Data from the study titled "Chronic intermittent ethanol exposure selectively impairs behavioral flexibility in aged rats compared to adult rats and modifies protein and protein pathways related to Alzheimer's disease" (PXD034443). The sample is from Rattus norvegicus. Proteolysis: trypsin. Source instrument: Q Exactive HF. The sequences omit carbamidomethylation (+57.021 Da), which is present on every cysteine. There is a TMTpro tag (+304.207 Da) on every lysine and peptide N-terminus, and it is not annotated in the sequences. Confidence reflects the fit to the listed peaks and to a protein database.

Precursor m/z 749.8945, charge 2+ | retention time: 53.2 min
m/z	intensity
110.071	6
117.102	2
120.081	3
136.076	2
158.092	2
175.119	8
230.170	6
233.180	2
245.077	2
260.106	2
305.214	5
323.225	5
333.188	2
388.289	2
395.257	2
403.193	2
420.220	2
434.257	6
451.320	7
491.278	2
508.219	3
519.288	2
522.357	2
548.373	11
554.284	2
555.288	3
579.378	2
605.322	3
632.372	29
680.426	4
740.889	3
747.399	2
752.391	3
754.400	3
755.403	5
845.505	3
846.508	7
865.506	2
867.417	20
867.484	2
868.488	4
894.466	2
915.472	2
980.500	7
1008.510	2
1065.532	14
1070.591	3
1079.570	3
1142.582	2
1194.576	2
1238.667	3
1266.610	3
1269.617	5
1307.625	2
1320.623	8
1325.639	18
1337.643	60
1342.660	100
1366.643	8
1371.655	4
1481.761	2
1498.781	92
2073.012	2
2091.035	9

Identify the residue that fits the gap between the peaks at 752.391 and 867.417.
The gap comes to 115.026. The residue that fits is aspartate (D), residue mass 115.027.

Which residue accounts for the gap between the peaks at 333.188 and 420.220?
The gap amounts to 87.032; the matching residue is serine (S) at residue mass 87.032.

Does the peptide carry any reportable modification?
No modifications to list.

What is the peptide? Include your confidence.
EGNFDIVSGTR
Confidence in the match: confident
Alternative assignments: none in contention

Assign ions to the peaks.
120.081 (Imm-F), 158.092 (y1-NH3), 175.119 (y1), 305.214 (intact tag), 333.188 (y3), 403.193 (y4-NH3), 420.220 (y4), 434.257 (b1), 491.278 (b2), 519.288 (y5), 605.322 (b3), 632.372 (y6), 740.889 (precursor-H2O++), 747.399 (y7), 752.391 (b4), 867.417 (b5), 894.466 (y8), 980.500 (b6), 1008.510 (y9), 1065.532 (y10), 1079.570 (b7), 1498.781 (precursor)

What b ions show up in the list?
b1, b2, b3, b4, b5, b6 and b7.

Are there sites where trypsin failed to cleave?
None.

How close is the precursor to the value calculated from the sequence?
Compared with the calculated m/z (749.8947), the error amounts to -0.2 ppm.